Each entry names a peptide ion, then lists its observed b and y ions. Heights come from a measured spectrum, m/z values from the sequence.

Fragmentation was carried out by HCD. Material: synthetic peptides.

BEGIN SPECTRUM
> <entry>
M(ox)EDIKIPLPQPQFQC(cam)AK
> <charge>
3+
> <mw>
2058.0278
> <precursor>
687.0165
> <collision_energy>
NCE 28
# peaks
878.42 100% y7
956.50 35% y16(2+)
956.51 35% b8
439.71 29% y7(2+)
552.27 18% y9(2+)
746.38 18% b6
1103.53 17% y9
422.22 14% b7(2+)
653.31 13% y5
843.43 10% b7
147.11 10% y1
505.20 7% b4
392.11 6% b3
527.29 5% b9(2+)
781.37 5% y6
591.32 5% b10(2+)
277.09 4% b2
657.34 4% y11(2+)
1181.62 4% b10
891.98 3% y15(2+)
378.18 3% y3
506.24 3% y4
633.29 2% b5
921.45 2% b15(2+)
478.76 2% b8(2+)
1006.48 2% y8
1313.67 2% y11
777.41 1% b13(2+)
END SPECTRUM

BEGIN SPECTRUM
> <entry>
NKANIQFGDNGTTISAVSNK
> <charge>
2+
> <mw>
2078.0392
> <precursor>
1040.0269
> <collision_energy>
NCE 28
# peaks
348.19 100% y3
605.33 77% y6
541.31 73% b5
1263.62 64% y13
1410.69 63% y14
988.48 61% b9
1538.74 48% y15
816.44 47% b7
1091.57 46% y11
669.37 45% b6
447.26 36% y4
314.18 34% b3
243.15 29% b2
428.23 27% b4
518.29 25% y5
1474.73 24% b14
977.53 24% y10
261.16 23% y2
983.01 21% y19(2+)
718.41 18% y7
819.46 17% y8
1731.87 8% b17
781.38 7% b15(2+)
1651.83 7% y16
866.44 7% b17(2+)
816.90 7% b16(2+)
1102.53 7% b10
1361.64 6% b13
1260.60 6% b12
1765.87 6% y17
1836.91 6% y18
147.11 4% y1
END SPECTRUM

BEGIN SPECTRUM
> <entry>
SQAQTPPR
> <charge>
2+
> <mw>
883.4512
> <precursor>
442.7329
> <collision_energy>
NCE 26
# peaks
669.37 100% y6
216.10 62% b2
369.22 39% y3
470.27 34% y4
598.33 33% y5
287.14 17% b3
175.12 8% y1
272.17 5% y2
516.24 4% b5
415.19 3% b4
END SPECTRUM

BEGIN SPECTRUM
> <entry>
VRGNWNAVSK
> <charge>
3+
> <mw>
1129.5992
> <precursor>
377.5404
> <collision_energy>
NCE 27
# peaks
234.14 100% y2
427.24 84% b4
404.25 59% y4
333.21 38% y3
147.11 29% y1
518.29 25% y5
613.32 23% b5
727.36 11% b6
256.18 7% b2
364.19 7% b6(2+)
399.70 6% b7(2+)
307.16 6% b5(2+)
313.20 4% b3
798.40 4% b7
202.63 2% y4(2+)
214.12 2% b4(2+)
516.27 2% y9(2+)
409.71 1% y7(2+)
352.69 1% y6(2+)
704.37 1% y6
167.11 1% y3(2+)
259.65 1% y5(2+)
449.24 1% b8(2+)
128.59 1% b2(2+)
END SPECTRUM

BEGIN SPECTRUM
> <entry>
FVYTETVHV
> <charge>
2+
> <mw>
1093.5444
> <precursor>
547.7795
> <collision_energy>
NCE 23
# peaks
848.41 100% y7
247.14 43% b2
685.35 22% y6
424.71 12% y7(2+)
584.30 9% y5
255.15 8% y2
947.48 5% y8
410.21 5% b3
455.26 4% y4
511.26 2% b4
118.09 1% y1
354.21 1% y3
474.25 1% y8(2+)
640.30 1% b5
END SPECTRUM

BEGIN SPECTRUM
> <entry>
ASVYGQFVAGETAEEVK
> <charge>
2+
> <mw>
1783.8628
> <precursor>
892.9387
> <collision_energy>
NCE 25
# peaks
933.45 100% y9
862.42 69% y8
1032.52 64% y10
1179.59 59% y11
1364.67 47% y13
764.37 24% y14(2+)
258.14 20% b3
1307.65 16% y12
1527.73 15% y14
676.35 14% y6
753.36 13% b7
606.29 10% b6
852.43 10% b8
805.39 10% y7
421.21 9% b4
813.90 9% y15(2+)
504.27 8% y4
147.11 7% y1
923.46 7% b9
246.18 7% y2
375.22 7% y3
575.30 6% y5
478.23 3% b5
654.33 2% y12(2+)
1109.53 2% b11
159.08 2% b2
857.42 2% y16(2+)
682.84 2% y13(2+)
1539.70 2% b15
980.48 2% b10
1410.65 1% b14
1638.76 1% b16
590.30 1% y11(2+)
1210.57 1% b12
1626.80 1% y15
END SPECTRUM

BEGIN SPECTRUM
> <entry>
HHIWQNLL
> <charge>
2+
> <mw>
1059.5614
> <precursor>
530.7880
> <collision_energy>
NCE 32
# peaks
816.39 100% b6
275.13 71% b2
388.21 68% b3
702.35 65% b5
351.68 63% b5(2+)
245.19 48% y2
132.10 45% y1
408.70 44% b6(2+)
574.29 35% b4
465.24 25% b7(2+)
287.65 20% b4(2+)
929.47 17% b7
END SPECTRUM

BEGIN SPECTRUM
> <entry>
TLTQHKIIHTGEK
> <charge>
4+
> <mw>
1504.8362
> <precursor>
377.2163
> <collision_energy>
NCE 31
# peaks
147.11 100% y1
431.24 71% y11(3+)
434.22 64% y4
531.81 48% y9(2+)
571.28 44% y5
333.18 32% y3
215.14 32% b2
797.45 26% y7
684.37 23% y6
463.28 19% y8(2+)
646.36 18% y11(2+)
286.15 17% y5(2+)
925.55 16% y8
276.16 11% y2
END SPECTRUM

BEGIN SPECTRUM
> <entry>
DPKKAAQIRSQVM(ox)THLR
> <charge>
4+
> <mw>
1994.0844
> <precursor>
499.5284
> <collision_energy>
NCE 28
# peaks
552.31 100% y14(3+)
595.01 29% y15(3+)
526.31 27% y4
509.61 20% y13(3+)
425.26 13% y3
763.91 12% y13(2+)
628.85 10% y10(2+)
462.25 9% y11(3+)
288.20 9% y2
728.40 8% y12(2+)
661.88 8% b12(2+)
612.35 8% b11(2+)
485.93 7% y12(3+)
175.12 7% y1
673.35 6% y5
692.88 6% y11(2+)
627.36 5% y16(3+)
494.26 4% y8(2+)
213.09 4% b2
337.18 4% y5(2+)
572.31 4% y9(2+)
263.66 4% y4(2+)
386.71 4% y6(2+)
213.13 4% y3(2+)
441.59 4% b12(3+)
490.60 3% b13(3+)
827.96 3% y14(2+)
408.57 3% b11(3+)
469.28 3% b4
341.18 2% b3
540.31 2% b5
END SPECTRUM

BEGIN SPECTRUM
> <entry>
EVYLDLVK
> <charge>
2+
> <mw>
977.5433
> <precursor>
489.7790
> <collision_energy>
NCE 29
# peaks
750.44 100% y6
474.29 72% y4
587.38 67% y5
375.72 38% y6(2+)
392.18 20% b3
147.11 19% y1
229.12 18% b2
359.27 16% y3
246.18 14% y2
505.27 8% b4
849.51 3% y7
294.19 1% y5(2+)
END SPECTRUM